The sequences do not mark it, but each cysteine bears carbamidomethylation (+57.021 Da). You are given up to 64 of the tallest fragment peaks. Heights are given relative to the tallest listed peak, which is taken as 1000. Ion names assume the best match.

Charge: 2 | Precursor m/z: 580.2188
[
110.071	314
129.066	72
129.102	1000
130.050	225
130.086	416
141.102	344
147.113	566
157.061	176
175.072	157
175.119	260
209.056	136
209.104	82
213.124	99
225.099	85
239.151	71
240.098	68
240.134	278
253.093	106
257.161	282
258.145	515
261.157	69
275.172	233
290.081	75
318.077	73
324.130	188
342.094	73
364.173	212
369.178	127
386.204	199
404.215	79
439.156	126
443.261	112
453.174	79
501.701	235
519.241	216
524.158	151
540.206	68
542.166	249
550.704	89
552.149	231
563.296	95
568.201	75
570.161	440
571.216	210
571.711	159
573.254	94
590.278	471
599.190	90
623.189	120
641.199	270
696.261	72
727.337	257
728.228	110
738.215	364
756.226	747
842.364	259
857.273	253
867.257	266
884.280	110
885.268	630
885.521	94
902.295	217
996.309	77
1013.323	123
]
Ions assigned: y1 (147.113), y2 (275.172), y3 (404.215), y4 (519.241), y5 (590.278), y6 (727.337), y6++ (364.173), y7 (842.364), y8++ (501.701), b2 (318.077), b4 (570.161), b5 (641.199), b6 (756.226), b7 (885.268), b8 (1013.323), y1-H2O (129.102), y1-NH3 (130.086), y2-H2O (257.161), y2-NH3 (258.145), y3-H2O (386.204), y5-NH3 (573.254), b4-H2O (552.149), b5-H2O (623.189), b6-H2O (738.215), b7-H2O (867.257), b8-NH3 (996.309), a1 (130.050), a2 (290.081), a4 (542.166), a6 (728.228), a7 (857.273), precursor-H2O++ (571.216), precursor-NH3++ (571.711), internal-HA (209.104), internal-DH-CO (225.099), internal-DH (253.093), internal-DHA (324.130), internal-DHAD (439.156), internal-HADE (453.174), imm. H (110.071)
Best candidate: [Acetyl]-DCDHADEQK
Confidence in the match: confident, 99%
Alternative assignments: -
Molecular formula: C44H66N14O21S
Error: -1.5 ppm
Intensity explained: 77%
Cleavages seen: 8 of 8
Protein: CCHC-type zinc finger nucleic acid binding protein (CNBP, P62633)
Position in protein: 110-118
Order taken from the database: none

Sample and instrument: Sampled organism(s): Homo sapiens. The sample: clinical group: histologically normal; time: adult; material: natural killer cells; extract: SDS-PAGE gel protein fractionation; method: gel fractionation, LTQ Orbitrap Elite; fraction: 21. The enzyme used for digestion was trypsin. Note that fragmentation was by HCD.